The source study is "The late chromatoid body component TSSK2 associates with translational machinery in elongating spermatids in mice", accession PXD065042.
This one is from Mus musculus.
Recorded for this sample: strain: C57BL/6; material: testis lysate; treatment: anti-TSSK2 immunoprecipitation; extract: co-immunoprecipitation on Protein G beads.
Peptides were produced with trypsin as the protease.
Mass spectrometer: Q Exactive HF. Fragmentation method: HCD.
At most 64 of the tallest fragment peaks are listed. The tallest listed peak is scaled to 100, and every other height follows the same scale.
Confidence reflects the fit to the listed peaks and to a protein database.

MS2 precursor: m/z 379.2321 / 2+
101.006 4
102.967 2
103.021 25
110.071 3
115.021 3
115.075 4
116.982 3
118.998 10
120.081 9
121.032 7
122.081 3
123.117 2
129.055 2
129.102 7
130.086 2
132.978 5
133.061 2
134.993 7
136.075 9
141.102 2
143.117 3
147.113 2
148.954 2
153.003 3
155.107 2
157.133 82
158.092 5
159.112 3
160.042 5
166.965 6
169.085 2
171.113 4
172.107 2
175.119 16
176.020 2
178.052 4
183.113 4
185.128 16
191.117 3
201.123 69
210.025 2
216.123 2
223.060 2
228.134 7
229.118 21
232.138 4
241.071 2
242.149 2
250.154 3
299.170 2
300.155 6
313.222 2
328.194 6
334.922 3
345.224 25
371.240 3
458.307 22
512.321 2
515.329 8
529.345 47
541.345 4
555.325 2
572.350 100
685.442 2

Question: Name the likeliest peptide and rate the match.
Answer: DLAIGLR - 85%; alternatively none of these - 15%

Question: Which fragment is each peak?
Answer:
a2	201.123
y5	529.345
y3	345.224
y4	458.307
b2	229.118
y1	175.119
b3	300.155
y3-NH3	328.194
y1-NH3	158.092
AIG internal	242.149
y5-NH3	512.321

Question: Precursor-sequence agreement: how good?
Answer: Compared with the calculated m/z (379.2320), the error amounts to +0.3 ppm.

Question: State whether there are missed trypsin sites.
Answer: The peptide contains none.

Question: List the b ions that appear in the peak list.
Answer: b2 and b3.